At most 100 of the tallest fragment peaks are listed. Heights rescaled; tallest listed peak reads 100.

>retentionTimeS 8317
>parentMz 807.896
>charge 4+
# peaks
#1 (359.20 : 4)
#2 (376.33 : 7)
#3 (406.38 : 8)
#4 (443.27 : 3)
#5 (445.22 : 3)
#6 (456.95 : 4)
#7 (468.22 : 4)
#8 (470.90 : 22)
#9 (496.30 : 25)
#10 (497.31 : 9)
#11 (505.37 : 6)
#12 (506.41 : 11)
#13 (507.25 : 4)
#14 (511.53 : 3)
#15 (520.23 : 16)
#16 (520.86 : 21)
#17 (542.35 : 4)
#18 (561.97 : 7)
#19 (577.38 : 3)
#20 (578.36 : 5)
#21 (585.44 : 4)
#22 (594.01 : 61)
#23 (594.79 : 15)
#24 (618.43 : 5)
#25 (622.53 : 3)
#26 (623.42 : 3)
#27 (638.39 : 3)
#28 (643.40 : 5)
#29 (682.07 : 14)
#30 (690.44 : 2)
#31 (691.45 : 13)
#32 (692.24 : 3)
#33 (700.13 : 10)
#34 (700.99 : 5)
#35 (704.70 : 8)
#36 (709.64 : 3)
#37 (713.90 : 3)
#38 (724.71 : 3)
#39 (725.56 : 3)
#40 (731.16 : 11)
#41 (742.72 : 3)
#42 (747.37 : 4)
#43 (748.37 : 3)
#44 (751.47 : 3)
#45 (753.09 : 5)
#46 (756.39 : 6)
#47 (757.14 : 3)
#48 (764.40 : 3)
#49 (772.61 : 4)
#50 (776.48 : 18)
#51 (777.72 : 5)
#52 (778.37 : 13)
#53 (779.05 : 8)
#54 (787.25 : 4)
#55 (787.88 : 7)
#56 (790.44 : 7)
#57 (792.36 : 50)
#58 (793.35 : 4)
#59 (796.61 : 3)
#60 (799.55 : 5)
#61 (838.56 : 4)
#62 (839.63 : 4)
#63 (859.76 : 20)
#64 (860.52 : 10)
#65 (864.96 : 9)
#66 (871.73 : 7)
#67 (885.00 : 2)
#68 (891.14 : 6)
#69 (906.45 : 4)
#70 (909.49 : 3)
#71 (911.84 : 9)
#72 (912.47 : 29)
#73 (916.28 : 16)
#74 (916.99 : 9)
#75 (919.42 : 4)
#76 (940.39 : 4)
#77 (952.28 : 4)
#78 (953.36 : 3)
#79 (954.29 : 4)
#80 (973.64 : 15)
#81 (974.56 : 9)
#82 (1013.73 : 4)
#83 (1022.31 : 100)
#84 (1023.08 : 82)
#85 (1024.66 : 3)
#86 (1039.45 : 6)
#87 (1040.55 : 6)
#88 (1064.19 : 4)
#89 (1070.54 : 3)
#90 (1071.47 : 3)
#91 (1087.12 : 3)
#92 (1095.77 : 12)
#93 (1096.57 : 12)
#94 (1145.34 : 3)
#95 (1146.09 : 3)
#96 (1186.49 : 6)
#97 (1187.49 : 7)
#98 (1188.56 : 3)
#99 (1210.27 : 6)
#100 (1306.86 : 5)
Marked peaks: 376.33 [y1], 505.37 [y2], 618.43 [y3], 704.70 [y9++], 778.37 [y10++], 859.76 [y11++], 916.28 [y12++], 1022.31 [y14++], 682.07 [y14+++], 1095.77 [y15++], 496.30 [b2], 940.39 [b5], 470.90 [b5++], 1039.45 [b6], 520.23 [b6++], 1186.49 [b7], 594.01 [b7++], 700.13 [b9++], 911.84 [b12++ or y19+++], 973.64 [y6 or y13++], 497.31 [b2 13C]
Sequences that fit:
1) (tmt)-EHPW(diox)EVM(ox)PDLYFYRDPEEIEK(tmt), 85%
Formula: C142[13C]8H216N30[15N]2O45S | Intensity explained: 41% | Bond coverage: 11 of 20 | Observed mass: 3227.555 Da

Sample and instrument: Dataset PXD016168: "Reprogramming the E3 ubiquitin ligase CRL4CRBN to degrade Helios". The analysed material came from Homo sapiens. Recorded for this sample: run type: fraction series; strain: Jurkat; material: cells; health: T-cell acute lymphoblastic leukemia cell line; time: 4 hours; tmt channels: vehicle (DMSO) x3, ALV1 1 µM, ALV2 1 µM; fraction: 2. The peptides result from digestion with trypsin. MS/MS on Orbitrap Fusion Lumos, fragmentation by CID. The fragment scans are low resolution (about ±0.5 m/z).